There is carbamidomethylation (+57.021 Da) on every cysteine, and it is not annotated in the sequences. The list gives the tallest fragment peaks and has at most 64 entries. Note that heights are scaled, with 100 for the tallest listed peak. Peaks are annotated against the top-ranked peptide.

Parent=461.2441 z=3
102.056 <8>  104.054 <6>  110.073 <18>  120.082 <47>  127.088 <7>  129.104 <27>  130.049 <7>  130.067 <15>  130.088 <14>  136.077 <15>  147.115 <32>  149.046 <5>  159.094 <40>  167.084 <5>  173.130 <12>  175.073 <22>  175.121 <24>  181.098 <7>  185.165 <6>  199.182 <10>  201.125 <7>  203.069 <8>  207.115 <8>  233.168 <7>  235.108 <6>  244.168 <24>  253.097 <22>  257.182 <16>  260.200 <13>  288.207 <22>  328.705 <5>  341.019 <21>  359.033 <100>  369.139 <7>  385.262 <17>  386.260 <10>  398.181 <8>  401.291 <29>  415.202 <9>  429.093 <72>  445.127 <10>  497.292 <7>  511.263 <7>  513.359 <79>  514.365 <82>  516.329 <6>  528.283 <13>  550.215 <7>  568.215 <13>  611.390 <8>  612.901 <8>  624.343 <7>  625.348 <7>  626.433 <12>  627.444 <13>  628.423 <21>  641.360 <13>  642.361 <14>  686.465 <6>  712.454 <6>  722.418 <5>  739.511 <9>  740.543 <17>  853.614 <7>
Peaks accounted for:
110.073: immonium H
159.094: immonium W
175.121: y1
253.097: b2
288.207: y2
369.139: b6-NH3^2+
401.291: y3
550.215: b5-H2O
568.215: b5
611.390: y5-NH3
628.423: y5
What it could be:
1. DHNSNWNLLIR (99%)
PTMs: none
Theoretical neutral mass: 1380.6898 Da
Matched intensity: 19%
Cleavages seen: 6 of 10
Source protein: Coiled-coil domain-containing protein 134 (CCDC134, Q9H6E4)
Position in protein: 131-141
Stretches of unproven order: D1-H2, N3-N5, N7-L8

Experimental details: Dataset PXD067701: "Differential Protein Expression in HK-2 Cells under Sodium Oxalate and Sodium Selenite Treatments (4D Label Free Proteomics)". The sample material stems from Homo sapiens. Enzyme: trypsin. These are HCD spectra acquired on Q Exactive.